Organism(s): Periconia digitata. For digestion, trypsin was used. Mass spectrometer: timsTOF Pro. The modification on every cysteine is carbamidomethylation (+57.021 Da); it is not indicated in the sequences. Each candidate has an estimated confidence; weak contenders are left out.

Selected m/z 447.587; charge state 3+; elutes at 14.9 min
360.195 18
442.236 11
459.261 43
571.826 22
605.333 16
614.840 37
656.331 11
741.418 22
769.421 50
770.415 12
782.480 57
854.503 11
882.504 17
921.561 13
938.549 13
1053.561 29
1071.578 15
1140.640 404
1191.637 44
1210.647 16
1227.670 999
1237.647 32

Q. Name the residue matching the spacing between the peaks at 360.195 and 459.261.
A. The match is valine (V): gap 99.066, residue mass 99.068.

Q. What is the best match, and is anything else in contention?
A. LSSDRPLIVGQR
Confidence in the match: 99%
Other candidates: -

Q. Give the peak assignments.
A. 360.195 = y3, 442.236 = y4-NH3, 459.261 = y4, 605.333 = y11-H2O²⁺, 656.331 = b6, 741.418 = a7, 769.421 = b7, 782.480 = y7, 854.503 = a8, 882.504 = b8, 921.561 = y8-NH3, 1140.640 = y10, 1210.647 = y11-NH3, 1227.670 = y11

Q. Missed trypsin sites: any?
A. There are none.